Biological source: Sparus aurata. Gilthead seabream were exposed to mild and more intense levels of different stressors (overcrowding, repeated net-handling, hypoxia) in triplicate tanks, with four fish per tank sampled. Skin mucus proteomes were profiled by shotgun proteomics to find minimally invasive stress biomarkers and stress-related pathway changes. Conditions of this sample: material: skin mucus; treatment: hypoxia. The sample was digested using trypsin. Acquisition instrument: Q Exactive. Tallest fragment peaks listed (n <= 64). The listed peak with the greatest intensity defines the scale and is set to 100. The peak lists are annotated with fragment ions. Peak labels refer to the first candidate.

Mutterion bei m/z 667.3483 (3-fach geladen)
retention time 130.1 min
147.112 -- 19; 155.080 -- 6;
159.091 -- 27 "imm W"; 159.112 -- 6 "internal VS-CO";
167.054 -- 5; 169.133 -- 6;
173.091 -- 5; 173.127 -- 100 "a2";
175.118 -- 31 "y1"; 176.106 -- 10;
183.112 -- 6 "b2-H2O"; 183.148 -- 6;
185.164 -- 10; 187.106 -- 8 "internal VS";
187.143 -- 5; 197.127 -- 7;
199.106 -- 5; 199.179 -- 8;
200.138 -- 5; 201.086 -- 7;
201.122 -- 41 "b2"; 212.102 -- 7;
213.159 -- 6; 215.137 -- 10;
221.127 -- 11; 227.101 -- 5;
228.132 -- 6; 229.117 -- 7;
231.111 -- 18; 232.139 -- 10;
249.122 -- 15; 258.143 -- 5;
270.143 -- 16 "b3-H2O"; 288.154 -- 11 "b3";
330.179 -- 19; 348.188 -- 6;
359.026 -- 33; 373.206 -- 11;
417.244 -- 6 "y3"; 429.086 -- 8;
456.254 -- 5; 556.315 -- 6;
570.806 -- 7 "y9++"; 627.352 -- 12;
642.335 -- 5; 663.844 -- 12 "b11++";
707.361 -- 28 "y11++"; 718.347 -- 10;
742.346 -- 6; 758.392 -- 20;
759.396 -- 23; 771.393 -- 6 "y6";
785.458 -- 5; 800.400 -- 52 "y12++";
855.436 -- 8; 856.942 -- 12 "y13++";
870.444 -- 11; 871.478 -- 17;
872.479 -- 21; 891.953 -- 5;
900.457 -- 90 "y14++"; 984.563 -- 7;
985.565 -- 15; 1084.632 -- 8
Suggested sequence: TVSLWSWVNRPQELER 99%
Monoisotopic mass: 1999.0276 Da
Precursor mass error: -2.2 ppm
Backbone bonds with an ion: 9 of 15
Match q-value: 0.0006
Source protein: Myotubularin-related protein 9 (MTMR9, A0A671VPJ0)
Location: 454-469
Organism: Sparus aurata